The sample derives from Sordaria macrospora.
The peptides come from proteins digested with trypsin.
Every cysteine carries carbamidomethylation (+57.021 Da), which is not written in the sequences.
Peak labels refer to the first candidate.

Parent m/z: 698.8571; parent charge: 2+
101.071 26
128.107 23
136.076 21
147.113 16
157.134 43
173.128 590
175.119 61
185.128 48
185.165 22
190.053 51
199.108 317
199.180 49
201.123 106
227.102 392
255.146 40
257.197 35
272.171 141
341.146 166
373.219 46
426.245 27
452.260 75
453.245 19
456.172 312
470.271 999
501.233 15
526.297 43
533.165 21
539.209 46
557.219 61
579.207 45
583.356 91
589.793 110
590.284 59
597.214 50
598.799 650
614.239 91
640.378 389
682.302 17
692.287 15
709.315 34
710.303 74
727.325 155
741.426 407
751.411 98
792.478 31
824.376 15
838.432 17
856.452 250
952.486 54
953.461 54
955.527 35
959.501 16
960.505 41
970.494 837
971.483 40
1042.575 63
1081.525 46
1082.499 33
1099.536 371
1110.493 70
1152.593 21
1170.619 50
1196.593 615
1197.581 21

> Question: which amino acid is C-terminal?
That is arginine (R).

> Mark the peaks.
- 173.128: a2
- 175.119: y1
- 199.108: int. PT
- 201.123: b2
- 227.102: int. PE
- 255.146: y2-NH3
- 272.171: y2
- 341.146: int. PEN
- 373.219: y3
- 452.260: y4-H2O
- 453.245: y4-NH3
- 456.172: int. PEND
- 470.271: y4
- 557.219: int. PENDT
- 583.356: y5
- 589.793: y11-H2O(2+)
- 590.284: y11-NH3(2+)
- 598.799: y11(2+)
- 614.239: int. PENDTG
- 640.378: y6
- 741.426: y7
- 856.452: y8
- 952.486: y9-H2O
- 953.461: y9-NH3
- 970.494: y9
- 1081.525: y10-H2O
- 1099.536: y10
- 1196.593: y11

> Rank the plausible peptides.
1. SIPENDTGIPTPR (99%)

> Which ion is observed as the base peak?
Ion: y4. m/z: 470.271. Corresponds to the last 4 residues (PTPR), charge 1+.

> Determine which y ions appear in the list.
y1, y2, y3, y4, y5, y6, y7, y8, y9, y10 and y11.

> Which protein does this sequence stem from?
Uncharacterized protein (SMACR_09250, A0A8S8ZHX2), residues 33 to 45.